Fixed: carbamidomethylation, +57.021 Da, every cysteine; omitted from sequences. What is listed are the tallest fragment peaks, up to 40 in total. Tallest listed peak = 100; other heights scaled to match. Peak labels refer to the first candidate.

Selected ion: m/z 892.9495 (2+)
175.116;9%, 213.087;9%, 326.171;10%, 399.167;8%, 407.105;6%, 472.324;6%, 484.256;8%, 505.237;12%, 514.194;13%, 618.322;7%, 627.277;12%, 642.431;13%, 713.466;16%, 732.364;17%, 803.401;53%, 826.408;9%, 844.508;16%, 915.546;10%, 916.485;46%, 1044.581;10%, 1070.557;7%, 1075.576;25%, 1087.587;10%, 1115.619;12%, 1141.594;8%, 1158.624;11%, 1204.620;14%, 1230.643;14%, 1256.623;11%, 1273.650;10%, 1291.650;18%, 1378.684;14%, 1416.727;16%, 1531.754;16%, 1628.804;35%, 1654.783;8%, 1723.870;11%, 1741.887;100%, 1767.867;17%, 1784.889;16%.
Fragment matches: y1 (175.116), y5 (505.237), y6 (618.322), y7 (732.364), y8 (803.401), y9 (916.485), y10 (1087.587), y11 (1158.624), y12 (1273.650), b3 (326.171), b5 (627.277), y10-NH3 (1070.557), y11-NH3 (1141.594), y12-NH3 (1256.623), y15-NH3 (1654.783), precursor (1784.889), internal PDW (399.167), internal PDWD (514.194)
Sequence: LPDWDAK[+43.0058]IANLSGGER
Estimated probability: 90%
Next best: none found
Monoisotopic mass: 1783.8853 Da
Precursor mass error: -0.5 ppm
Cleavages seen: 10 of 15
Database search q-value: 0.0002
From protein: Energy-dependent translational throttle protein EttA (ettA, A0AB37VCY0)
Residues: 153-168
Observed mass: 1783.884 Da

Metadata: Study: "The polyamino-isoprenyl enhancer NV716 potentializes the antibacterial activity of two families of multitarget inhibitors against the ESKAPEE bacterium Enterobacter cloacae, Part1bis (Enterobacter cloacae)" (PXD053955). The material is from Enterobacter cloacae. Protein digestion was performed with trypsin. The data come from Q Exactive Plus. Charge deconvolution was applied to those fragments whose charge was readable.